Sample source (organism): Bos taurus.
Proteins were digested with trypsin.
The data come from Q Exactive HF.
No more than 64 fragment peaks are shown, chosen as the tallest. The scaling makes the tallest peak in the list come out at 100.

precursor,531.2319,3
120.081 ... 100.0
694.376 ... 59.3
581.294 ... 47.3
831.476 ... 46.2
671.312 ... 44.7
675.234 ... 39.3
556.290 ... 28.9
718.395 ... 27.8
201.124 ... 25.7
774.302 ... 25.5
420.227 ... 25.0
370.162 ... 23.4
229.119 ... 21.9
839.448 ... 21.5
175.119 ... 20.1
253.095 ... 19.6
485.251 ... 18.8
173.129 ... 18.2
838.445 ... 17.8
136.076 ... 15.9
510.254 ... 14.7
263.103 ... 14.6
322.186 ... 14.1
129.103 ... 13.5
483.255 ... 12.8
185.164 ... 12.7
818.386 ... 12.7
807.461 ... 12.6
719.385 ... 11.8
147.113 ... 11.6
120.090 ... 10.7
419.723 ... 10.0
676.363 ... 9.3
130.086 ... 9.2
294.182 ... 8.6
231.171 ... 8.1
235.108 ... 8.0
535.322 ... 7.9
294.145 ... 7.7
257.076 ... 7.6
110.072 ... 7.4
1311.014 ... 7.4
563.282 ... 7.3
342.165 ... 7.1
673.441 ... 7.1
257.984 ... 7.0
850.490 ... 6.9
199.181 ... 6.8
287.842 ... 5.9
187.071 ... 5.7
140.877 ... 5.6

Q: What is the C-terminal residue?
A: Arginine [R].

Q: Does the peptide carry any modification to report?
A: None to report.

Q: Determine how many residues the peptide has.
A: 13 residues in total.

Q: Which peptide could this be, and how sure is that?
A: DHGYSDVFDAYFR (0.99)

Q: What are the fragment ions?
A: 175.119 (y1), 322.186 (y2), 485.251 (y3), 556.290 (y4), 671.312 (y5), 818.386 (y6), 253.095 (b2), 675.234 (b6), 774.302 (b7), 110.072 (immonium H), 120.081 (immonium F), 136.076 (immonium Y)